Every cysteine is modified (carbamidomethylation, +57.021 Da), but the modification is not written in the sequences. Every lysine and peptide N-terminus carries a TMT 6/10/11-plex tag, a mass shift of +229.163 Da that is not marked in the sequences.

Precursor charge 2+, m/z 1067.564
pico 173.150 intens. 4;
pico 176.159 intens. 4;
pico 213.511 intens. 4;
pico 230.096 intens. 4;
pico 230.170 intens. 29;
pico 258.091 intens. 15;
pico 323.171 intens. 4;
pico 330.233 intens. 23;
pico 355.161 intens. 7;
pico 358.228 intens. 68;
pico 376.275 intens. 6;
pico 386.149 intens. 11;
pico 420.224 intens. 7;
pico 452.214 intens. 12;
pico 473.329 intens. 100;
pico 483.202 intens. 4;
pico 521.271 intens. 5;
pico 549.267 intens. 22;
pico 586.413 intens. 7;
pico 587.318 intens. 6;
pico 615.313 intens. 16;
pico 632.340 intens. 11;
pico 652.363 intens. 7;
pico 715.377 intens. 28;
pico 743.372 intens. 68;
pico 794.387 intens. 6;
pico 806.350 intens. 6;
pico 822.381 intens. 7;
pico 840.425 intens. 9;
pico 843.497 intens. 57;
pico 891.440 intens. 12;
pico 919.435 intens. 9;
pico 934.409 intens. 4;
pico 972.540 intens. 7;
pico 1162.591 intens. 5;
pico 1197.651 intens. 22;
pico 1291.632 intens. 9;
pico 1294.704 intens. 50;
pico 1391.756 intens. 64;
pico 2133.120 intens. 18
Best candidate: QPCQPPPQEPCIPK, 99%
PTMs: only the fixed ones
Chemical formula: C88[13C]8H154N22[15N]2O26S2
Monoisotopic mass: 2133.1117 Da
Matched intensity: 87%
Bonds covered: 10 of 13
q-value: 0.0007
Observed mass: 2133.113 Da
Assigned peaks: y2+ at 473.329 | b4+ at 743.372 | b1+ at 358.228 | y10+ at 1391.756 | y5+ at 843.497 | y9+ at 1294.704 | intact tag at 230.170 | a4+ at 715.377 | a1+ at 330.233 | internal PPPQE at 549.267 | y8+ at 1197.651 | b3+ at 615.313 | internal PC at 258.091 | internal PPQE at 452.214 | internal PCQ at 386.149 | b9+ at 1291.632 | b5+ at 840.425 | y6+ at 972.540 | internal PQE at 355.161 | internal QPPP at 420.224 | y3+ at 586.413 | a3+ at 587.318 | y1+ at 376.275 | b8+ at 1162.591 | internal PC-CO at 230.096 | internal QPP at 323.171 | internal PCQP at 483.202

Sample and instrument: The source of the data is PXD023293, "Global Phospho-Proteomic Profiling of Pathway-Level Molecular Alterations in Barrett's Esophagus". Sample source (organism): Homo sapiens. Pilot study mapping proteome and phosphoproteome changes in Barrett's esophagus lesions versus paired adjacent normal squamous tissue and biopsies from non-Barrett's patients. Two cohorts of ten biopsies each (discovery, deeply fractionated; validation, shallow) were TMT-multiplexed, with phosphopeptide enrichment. Conditions of this sample: material: esophageal biopsy; multiplexed: Barrett's esophagus, paired adjacent normal and non-Barrett's control biopsies. Proteolysis: trypsin. MS instrument: Q Exactive HF-X. Note that fragments of known charge are reported as if singly charged.